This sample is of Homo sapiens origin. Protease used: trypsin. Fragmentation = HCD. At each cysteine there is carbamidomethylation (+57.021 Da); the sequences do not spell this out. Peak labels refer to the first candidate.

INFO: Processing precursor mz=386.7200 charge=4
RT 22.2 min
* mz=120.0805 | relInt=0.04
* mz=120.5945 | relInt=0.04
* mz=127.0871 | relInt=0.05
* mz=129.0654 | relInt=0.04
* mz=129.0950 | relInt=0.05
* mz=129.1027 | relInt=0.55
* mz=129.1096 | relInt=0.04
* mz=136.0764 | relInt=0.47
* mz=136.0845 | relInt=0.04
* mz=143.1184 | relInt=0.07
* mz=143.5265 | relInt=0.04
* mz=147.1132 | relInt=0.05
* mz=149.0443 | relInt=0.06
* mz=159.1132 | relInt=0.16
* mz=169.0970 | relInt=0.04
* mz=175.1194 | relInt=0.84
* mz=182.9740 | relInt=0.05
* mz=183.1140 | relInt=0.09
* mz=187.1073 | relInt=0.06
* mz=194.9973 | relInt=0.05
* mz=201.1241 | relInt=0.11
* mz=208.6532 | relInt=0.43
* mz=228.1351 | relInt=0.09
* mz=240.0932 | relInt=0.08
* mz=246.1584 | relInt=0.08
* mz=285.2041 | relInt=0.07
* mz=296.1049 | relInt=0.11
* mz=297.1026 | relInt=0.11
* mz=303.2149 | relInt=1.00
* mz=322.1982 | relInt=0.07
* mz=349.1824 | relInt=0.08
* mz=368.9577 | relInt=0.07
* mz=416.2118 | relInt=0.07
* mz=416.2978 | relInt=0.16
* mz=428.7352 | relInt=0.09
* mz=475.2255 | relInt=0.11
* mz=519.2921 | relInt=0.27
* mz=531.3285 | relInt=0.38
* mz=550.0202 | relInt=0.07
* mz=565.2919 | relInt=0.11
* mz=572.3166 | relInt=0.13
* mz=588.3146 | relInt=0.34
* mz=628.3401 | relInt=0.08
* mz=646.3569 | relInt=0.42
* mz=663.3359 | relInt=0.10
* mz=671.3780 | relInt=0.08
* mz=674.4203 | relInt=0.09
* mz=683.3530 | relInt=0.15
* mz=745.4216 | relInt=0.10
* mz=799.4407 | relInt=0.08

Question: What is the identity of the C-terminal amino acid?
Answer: Arginine, i.e. R.

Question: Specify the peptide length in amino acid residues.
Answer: 13 amino acid residues.

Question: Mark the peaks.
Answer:
  175.1194 y1
  303.2149 y2
  416.2978 y3
  208.6532 y3^2+
  531.3285 y4
  646.3569 y5
  745.4216 y6
  285.2041 b2
  572.3166 b5
  799.4407 b7
  628.3401 y5-H2O
  428.7352 y7-NH3^2+
  228.1351 internal-VQ
  416.2118 internal-KGTE

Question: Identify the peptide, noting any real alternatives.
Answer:
1) RKGTEVQVDDIKR: 0.99

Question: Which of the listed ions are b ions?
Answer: b2, b5 and b7.

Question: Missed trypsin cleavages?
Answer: 3 (after R1, K2 and K12).